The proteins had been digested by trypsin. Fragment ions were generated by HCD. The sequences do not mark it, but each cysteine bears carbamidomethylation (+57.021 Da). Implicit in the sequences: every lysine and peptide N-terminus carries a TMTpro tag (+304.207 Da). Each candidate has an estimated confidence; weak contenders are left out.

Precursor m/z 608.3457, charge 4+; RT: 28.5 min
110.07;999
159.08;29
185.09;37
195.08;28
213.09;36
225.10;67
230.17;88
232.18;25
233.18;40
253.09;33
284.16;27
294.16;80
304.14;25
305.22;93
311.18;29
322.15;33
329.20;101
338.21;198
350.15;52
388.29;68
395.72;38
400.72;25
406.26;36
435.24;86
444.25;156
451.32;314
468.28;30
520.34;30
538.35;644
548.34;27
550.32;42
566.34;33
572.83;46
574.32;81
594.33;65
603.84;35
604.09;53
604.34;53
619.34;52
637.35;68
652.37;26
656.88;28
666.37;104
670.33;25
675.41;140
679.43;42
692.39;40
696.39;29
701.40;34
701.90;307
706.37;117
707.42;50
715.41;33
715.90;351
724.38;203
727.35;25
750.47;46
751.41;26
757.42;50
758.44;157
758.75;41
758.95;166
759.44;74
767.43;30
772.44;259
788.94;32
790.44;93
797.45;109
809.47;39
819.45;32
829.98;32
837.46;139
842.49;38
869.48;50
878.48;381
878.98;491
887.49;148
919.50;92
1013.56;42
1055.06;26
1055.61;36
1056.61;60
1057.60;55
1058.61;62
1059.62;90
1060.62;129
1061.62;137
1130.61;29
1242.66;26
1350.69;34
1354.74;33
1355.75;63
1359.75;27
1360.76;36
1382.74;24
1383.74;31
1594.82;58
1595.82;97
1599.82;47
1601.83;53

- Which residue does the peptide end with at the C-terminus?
  Lysine (K).

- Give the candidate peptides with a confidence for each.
  TGSSSLPGRPSVIPDHSK
Chance of being right: 99%
Alternatives: none found

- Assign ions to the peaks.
  110.07 is H immonium, 185.09 is internal PS, 213.09 is internal PD, 225.10 is internal HS, 253.09 is internal DH, 284.16 is internal PSV, 305.22 is cleaved tag, 311.18 is internal PGR, 329.20 is y3-H2O++, 338.21 is y3++, 350.15 is internal PDH, 395.72 is y4++, 406.26 is b1, 435.24 is y5-H2O++, 444.25 is y5++, 451.32 is y1, 520.34 is y2-H2O, 538.35 is y2, 550.32 is b3, 574.32 is b9++, 594.33 is internal PGRPSV, 603.84 is p-H2O++++, 604.09 is p-NH3++++, 604.34 is p-NH3++++ 13C, 619.34 is b4-H2O, 637.35 is b4, 666.37 is b11++, 675.41 is y3, 696.39 is a5, 706.37 is b5-H2O, 715.90 is b12++, 724.38 is b5, 772.44 is b13++, 788.94 is y12-NH3++, 790.44 is y4, 797.45 is y12++, 809.47 is a6, 819.45 is b6-H2O, 837.46 is b6, 869.48 is y5-H2O, 878.48 is b15++, 878.98 is b15++ 13C, 887.49 is y5, 1130.61 is b9-NH3

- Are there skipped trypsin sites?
  It has none.